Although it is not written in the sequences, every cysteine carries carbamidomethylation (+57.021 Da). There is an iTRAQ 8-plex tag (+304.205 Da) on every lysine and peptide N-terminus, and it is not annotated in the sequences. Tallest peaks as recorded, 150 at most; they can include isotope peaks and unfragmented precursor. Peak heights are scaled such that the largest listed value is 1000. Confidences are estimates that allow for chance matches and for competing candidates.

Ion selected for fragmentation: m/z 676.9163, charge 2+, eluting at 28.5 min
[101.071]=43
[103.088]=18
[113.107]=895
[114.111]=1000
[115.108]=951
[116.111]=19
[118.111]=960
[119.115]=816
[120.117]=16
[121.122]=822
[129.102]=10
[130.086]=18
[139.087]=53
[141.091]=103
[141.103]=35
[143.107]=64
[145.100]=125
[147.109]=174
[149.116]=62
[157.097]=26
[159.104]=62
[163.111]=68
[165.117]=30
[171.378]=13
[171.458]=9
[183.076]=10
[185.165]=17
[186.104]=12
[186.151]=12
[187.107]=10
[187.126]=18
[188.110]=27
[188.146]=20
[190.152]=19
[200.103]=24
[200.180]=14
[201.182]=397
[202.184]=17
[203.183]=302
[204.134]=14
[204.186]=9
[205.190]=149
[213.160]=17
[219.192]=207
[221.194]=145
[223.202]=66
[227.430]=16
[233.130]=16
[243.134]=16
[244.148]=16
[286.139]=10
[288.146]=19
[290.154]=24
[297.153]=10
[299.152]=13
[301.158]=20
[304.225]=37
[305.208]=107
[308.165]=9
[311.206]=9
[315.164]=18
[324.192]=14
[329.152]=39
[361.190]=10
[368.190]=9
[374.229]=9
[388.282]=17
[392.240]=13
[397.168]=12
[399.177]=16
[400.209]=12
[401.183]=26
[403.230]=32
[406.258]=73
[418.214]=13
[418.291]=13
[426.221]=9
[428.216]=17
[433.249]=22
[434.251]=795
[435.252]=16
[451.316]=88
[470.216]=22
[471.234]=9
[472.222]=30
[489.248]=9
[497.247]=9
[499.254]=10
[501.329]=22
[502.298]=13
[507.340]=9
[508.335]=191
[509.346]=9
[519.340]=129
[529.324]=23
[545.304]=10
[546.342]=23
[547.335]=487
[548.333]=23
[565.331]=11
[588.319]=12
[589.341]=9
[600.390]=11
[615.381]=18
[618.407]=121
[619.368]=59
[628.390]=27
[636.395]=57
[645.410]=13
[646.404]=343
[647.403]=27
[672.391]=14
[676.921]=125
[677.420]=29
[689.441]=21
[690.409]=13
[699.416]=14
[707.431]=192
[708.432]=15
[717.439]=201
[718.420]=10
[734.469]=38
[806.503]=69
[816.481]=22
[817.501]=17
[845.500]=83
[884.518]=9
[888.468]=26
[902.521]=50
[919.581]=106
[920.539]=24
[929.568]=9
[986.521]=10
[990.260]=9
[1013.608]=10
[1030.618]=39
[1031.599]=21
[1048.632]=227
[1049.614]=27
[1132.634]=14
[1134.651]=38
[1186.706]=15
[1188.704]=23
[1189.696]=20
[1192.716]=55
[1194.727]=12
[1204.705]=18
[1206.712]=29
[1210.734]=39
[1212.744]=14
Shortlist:
* ELVAQGK [99%]
Modifications: only the fixed ones; Molecular formula: C46[13C]14H105N15[15N]2O17; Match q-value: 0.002; Neutral mass: 1351.818 Da; Stretches of unproven order: none
Fragment ions:
451.316  y1
508.335  y2
636.395  y3
707.431  y4
806.503  y5
919.581  y6
434.251  b1
547.335  b2
646.404  b3
717.439  b4
845.500  b5
902.521  b6
619.368  y3-NH3
690.409  y4-NH3
529.324  b2-H2O
628.390  b3-H2O
406.258  a1
519.340  a2
618.407  a3
689.441  a4
817.501  a5
676.921  parent^2
185.165  int LV-CO
200.103  int AQ
213.160  int LV
101.071  imm(Q)
305.208  tag ion
113.107  reporter ion
114.111  reporter ion
115.108  reporter ion
116.111  reporter ion
118.111  reporter ion
119.115  reporter ion
120.117  reporter ion
121.122  reporter ion
435.252  b1+i
647.403  b3+i
677.420  parent^2+i
708.432  y4+i

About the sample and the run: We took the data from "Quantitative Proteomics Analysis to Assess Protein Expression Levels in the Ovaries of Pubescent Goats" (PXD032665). Sample species: Capra hircus. Conditions of this sample: strain: Anhui white goat; material: ovary; itraq mix: prepubertal and pubertal ovaries. Protein digestion was performed with trypsin. The data come from Q Exactive HF.